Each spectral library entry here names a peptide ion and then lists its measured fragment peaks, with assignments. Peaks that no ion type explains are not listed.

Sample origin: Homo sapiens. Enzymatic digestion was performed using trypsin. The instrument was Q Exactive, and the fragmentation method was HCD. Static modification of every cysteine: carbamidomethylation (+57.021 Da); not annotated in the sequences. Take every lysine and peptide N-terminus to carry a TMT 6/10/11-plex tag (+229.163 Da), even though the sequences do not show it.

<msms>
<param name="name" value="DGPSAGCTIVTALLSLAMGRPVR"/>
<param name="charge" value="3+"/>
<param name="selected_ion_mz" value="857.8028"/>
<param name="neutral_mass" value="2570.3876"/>
<MZ>175.119 230.170 345.198 371.241 402.220 586.305 657.343 714.363 769.417 786.439 874.396 957.432 969.533 975.441 986.557 1082.623 1088.525 1099.636 1114.107 1114.606 1195.705 1266.734</MZ>
<y>361 218 395 381 102 379 220 207 147 130 500 216 368 776 198 280 429 156 464 999 190 189</y>
<label>"y1" "intact tag" "b1" "y3" "b2" "b4" "b5" "b6" "y7-NH3" "y7" "b7" "b8-H2O" "y9-NH3" "b8" "y9" "y10-NH3" "b9" "y10" "y22^2+" "y22^2+ iso1" "y11-NH3" "y12-NH3"</label>
</msms>
Chance of being right: 99%

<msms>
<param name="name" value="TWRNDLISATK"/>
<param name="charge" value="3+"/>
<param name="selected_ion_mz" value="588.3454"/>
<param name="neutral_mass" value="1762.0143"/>
<MZ>159.076 159.092 230.170 331.218 337.203 376.275 394.223 451.737 477.323 508.279 517.298 548.359 564.821 582.674 599.330 599.827 608.336 635.392 656.373 716.906 748.476 787.445 861.558 885.442 902.467 998.523 1015.558 1286.699</MZ>
<y>21 31 434 73 93 222 27 999 238 126 61 140 20 47 20 22 62 435 59 20 105 24 146 219 87 76 57 23</y>
<label>"int SA" "immonium W" "intact tag" "b1" "b3^2+" "y1" "b4^2+" "b5^2+" "y2" "b6^2+" "b2" "y3" "b7^2+" "prec-NH3^3+" "b8-H2O^2+" "b8-NH3^2+" "b8^2+" "y4" "b3-NH3" "y10^2+" "y5" "b4" "y6" "b5-NH3" "b5" "b6-NH3" "b6" "b9"</label>
</msms>
Chance of being right: 99%

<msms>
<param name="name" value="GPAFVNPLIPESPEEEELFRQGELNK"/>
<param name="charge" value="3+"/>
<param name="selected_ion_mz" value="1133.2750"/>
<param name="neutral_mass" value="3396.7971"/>
<MZ>120.081 169.097 183.149 199.108 211.145 212.103 214.119 227.103 230.170 259.197 287.192 314.134 316.165 324.229 325.188 376.276 427.287 455.282 490.319 529.277 574.356 602.351 603.403 667.393 673.424 701.419 731.921 787.465 789.468 796.437 815.462 860.958 912.517 974.003 997.608 1017.520 1025.599 1056.599 1073.631 1110.684 1122.064 1130.569 1138.681 1187.109 1292.174 1292.680 1947.001 2243.112 2260.120</MZ>
<y>26 47 135 46 155 62 62 62 615 65 178 82 52 48 120 148 198 366 96 47 360 868 94 68 125 475 44 98 96 74 999 60 120 100 119 152 363 46 42 87 76 489 242 81 80 171 94 66 310</y>
<label>"immonium F" "int PA" "int PL-CO" "int PE-CO" "int PL" "int NP" "int VN" "int PE" "intact tag" "a1" "b1" "int PES" "int PAF" "int PLI" "int NPL" "y1" "a3" "b3" "y2" "int PAFVN" "a4" "b4" "y3" "y9^2+" "a5" "b5" "y10^2+" "a6" "y5" "y11^2+" "b6" "y12^2+" "b7" "y14^2+" "a8" "y15^2+" "b8" "y7-NH3" "y7" "a9" "y17-NH3^2+" "y17^2+" "b9" "y18^2+" "y20^2+" "y20^2+ iso1" "y14" "y17-NH3" "y17"</label>
</msms>
Chance of being right: 99%